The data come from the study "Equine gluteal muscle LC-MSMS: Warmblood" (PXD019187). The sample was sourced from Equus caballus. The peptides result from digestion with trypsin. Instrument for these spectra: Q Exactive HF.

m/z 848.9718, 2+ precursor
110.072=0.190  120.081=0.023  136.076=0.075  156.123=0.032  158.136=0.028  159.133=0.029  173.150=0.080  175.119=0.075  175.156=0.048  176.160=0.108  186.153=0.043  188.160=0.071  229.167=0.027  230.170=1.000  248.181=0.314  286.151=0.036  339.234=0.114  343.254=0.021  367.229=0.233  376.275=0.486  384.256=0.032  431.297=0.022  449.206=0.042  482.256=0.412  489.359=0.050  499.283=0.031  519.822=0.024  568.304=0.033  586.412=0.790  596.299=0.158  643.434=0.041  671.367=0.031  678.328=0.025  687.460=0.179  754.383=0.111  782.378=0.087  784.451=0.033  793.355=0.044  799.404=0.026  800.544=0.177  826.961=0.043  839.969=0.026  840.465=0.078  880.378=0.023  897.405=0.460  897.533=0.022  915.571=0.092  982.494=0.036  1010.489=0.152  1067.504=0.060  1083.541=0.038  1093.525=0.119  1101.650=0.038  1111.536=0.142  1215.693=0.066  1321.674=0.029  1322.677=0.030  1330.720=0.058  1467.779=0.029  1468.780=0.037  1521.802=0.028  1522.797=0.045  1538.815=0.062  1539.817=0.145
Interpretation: (+229.16)-HDNWDLTPLK(+229.16) (confidence 99%)
Modifications: a TMT 6/10/11-plex tag on the N-terminus and a TMT 6/10/11-plex tag on K10 | Formula: C72[13C]8H123N17[15N]2O21 | Precursor error: -3.5 ppm | Matched intensity: 75% | Taxon: Equus caballus | Measured neutral mass: 1695.929 Da | Residues the ladder does not order: none
Peak identities: y1 at 376.275, y2 at 489.359, y3 at 586.412, y4 at 687.460, y5 at 800.544, y6 at 915.571, y7 at 1101.650, y8 at 1215.693, y9 at 1330.720, b1 at 367.229, b2 at 482.256, b3 at 596.299, b4 at 782.378, b5 at 897.405, b5²⁺ at 449.206, b6 at 1010.489, b7 at 1111.536, b9 at 1321.674, b5-NH3 at 880.378, b7-H2O at 1093.525, a1 at 339.234, a3 at 568.304, a4 at 754.383, a6 at 982.494, a7 at 1083.541, p-H2O²⁺ at 839.969, p-NH3²⁺ at 840.465, immonium H at 110.072, whole tag at 230.170, b9 isotope at 1322.677